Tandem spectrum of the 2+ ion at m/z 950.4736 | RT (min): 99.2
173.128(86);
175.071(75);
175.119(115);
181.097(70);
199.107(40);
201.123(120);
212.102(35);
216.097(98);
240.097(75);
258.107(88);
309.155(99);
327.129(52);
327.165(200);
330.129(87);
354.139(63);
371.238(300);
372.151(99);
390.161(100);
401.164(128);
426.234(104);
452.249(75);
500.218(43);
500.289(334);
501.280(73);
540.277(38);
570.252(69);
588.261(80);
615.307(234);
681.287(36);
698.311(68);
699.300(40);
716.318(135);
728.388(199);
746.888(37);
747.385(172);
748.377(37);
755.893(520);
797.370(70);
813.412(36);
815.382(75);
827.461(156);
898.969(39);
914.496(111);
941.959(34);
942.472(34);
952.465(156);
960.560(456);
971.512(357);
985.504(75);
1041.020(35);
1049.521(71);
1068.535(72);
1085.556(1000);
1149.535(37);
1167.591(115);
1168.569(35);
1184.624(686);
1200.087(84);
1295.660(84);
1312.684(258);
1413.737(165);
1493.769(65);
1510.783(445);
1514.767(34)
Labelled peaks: 175.119 is y1 +R, 371.238 is y3 +PV, 615.307 is y5 +DE, 728.388 is y6 +I, 827.461 is y7 +V, 914.496 is y8 +S, 971.512 is y9 +G, 1085.556 is y10 +N, 1184.624 is y11 +V, 1312.684 is y12 +Q, 1413.737 is y13 +T, 1510.783 is y14 +P, 755.893 is y14^2, 175.071 is b2 +SS, 390.161 is b4 +TN, 588.261 is b6 +PT, 716.318 is b7 +Q, 815.382 is b8 +V, 1068.535 is y10-17, 1167.591 is y11-17, 1295.660 is y12-17, 1493.769 is y14-17, 746.888 is y14-18^2, 747.385 is y14-17^2, 258.107 is b3-18, 372.151 is b4-18, 570.252 is b6-18, 698.311 is b7-18, 699.300 is b7-17, 797.370 is b8-18, 941.959 is parent-17^2, 181.097 is internal PT-18, 199.107 is internal PT, 212.102 is internal NP, 216.097 is internal TN, 309.155 is internal PTQ-18, 327.165 is internal PTQ, 426.234 is internal PTQV, 540.277 is internal PTQVN
Interpretation: SSTNPTQVNGSVIDEPVR
Estimated confidence: 99%
Modified residues: none | Formula: C78H130N24O31 | Monoisotopic mass: 1898.9334 Da | Mass error: -0.4 ppm | Intensity explained: 74% | Cleavages seen: 13 of 17 | From protein: Proliferation marker protein Ki-67 (MKI67, P46013) | Position in protein: 64-81 | Species: Homo sapiens | Precursor neutral mass: 1898.933 Da | Residues whose order the peaks leave open: T3-N4, D14-E15, P16-V17

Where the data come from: Derived from Homo sapiens. Sample details: strain: K562; treatment: none (nuclear proteome); extract: nuclear extract, FASP digest; method: label-free, UPS2 spike-in. Fragmented using HCD.